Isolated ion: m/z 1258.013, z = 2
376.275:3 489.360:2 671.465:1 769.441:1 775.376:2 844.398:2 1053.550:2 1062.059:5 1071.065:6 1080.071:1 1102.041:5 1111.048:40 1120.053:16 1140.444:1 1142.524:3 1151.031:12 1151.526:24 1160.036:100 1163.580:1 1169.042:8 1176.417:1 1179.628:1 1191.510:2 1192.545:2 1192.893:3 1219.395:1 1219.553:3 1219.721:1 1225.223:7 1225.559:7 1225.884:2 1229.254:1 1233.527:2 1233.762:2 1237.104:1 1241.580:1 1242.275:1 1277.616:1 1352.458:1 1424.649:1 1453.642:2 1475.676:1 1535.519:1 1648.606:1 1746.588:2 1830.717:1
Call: (+229.16)-YHMNS(+79.97)S(+79.97)ENS(+79.97)NLS(+79.97)LLK(+229.16)
Estimated probability: 90%
PTMs: a TMT 6/10/11-plex tag on the N-terminus, phosphorylation on S5, phosphorylation on S6, phosphorylation on S9, phosphorylation on S12 and a TMT 6/10/11-plex tag on K15 | Chemical formula: C89[13C]8H161N23[15N]2O42P4S | Calculated mass: 2514.0111 Da | Intensity explained: 8% | Bonds covered: 6 of 14 | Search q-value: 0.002 | Protein: Sox C-terminal domain-containing protein (PF3D7_1138000, Q8IHY4) | Protein positions: 1344-1358 | Species: Plasmodium falciparum
Explained peaks: 376.28 [y1], 775.38 [b4], 489.36 [y2], 1746.59 [b11], 844.40 [b5-H3PO4], 1475.68 [y10-H3PO4], 1648.61 [b11-H3PO4], 671.47 [y4-H3PO4], 1352.46 [b8], 769.44 [y4], 1140.44 [b7-H3PO4], 1179.63 [y8-H3PO4], 1277.62 [y8], 1535.52 [b10-H3PO4]

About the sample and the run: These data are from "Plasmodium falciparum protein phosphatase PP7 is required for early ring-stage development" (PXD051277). This one is from Plasmodium falciparum 3D7. Experimental condition: strain: 3D7 DiCre PP7-HA:loxP; material: schizonts (saponin-lysed parasite pellet); medium: RPMI 1640 with Albumax II in human erythrocytes; extract: SMOAC phosphopeptide enrichment, basic reversed-phase fractionation; tmt channels: vehicle (DMSO) vs rapamycin-induced PP7 disruption, 5 each; fraction: fraction 4. Digestion: trypsin. Spectra from Orbitrap Eclipse, fragmentation method CID.